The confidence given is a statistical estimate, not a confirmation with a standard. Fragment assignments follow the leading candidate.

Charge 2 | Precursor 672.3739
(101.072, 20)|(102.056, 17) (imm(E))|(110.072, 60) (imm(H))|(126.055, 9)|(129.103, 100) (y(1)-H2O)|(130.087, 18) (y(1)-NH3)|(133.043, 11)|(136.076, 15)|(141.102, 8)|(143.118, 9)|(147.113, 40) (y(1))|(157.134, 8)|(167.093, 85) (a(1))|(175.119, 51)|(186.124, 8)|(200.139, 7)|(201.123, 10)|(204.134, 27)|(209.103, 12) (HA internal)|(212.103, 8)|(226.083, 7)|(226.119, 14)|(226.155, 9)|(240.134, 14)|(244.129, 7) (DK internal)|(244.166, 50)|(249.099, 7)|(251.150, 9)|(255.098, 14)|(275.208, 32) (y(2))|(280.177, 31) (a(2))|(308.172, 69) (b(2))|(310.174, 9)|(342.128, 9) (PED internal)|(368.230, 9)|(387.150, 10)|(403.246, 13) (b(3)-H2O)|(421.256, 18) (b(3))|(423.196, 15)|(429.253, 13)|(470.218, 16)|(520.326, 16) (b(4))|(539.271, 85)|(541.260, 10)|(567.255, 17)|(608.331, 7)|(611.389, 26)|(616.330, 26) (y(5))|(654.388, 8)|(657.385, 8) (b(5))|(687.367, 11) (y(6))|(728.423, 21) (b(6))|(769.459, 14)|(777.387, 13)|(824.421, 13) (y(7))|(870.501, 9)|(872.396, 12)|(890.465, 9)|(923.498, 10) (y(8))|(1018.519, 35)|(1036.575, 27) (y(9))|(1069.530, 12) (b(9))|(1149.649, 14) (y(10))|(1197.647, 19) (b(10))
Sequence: H[+57.0215]LLVHAPEDKK (prob. 0.70) / [+57.0215]-HLLVHAPEDKK (prob. 0.15) / something else (prob. 0.15)
Precursor neutral mass: 1342.733 Da

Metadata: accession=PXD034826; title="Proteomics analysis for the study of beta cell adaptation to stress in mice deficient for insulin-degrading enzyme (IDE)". The sample was prepared from Mus musculus. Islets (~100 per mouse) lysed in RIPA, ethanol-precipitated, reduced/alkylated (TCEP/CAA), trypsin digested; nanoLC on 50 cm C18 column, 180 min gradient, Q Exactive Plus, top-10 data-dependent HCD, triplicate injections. Conditions of this sample: strain: NOD; material: pancreatic islets. The proteins had been digested by trypsin. Fragments with a clear isotope pattern were recalculated as singly charged ions.